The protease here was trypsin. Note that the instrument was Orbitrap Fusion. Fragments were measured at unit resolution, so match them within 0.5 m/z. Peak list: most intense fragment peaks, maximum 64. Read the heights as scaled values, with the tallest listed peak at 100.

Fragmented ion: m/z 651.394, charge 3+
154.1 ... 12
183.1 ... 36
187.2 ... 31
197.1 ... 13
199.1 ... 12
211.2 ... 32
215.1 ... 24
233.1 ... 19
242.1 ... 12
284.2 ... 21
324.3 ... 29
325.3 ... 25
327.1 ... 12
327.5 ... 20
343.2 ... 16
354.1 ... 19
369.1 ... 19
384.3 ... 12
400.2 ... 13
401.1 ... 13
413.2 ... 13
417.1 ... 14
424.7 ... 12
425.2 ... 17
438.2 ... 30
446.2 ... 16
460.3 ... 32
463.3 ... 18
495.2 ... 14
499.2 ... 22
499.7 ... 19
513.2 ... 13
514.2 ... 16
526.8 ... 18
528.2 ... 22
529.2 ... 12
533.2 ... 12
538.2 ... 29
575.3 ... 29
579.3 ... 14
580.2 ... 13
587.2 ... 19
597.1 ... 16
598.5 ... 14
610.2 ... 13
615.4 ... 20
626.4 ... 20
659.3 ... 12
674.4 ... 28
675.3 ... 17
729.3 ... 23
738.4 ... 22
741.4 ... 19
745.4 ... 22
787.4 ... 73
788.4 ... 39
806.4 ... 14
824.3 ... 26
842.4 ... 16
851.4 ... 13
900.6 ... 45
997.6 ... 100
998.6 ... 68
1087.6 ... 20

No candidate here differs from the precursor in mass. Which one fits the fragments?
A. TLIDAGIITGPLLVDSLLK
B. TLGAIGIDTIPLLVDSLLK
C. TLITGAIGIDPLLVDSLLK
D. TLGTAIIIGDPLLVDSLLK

Choice B, TLGAIGIDTIPLLVDSLLK.

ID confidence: 0.99
Interpreted peaks:
187.2 → a2 or y3++
197.1 → b2-H2O
215.1 → b2
242.1 → y2-H2O
343.2 → b4
438.2 → b5-H2O
460.3 → y4
513.2 → b6
526.8 → b11++
575.3 → y5
626.4 → b7
674.4 → y6
741.4 → b8
787.4 → y7
788.4 → y7 isotope
842.4 → b9
900.6 → y8
997.6 → y9
998.6 → y9 isotope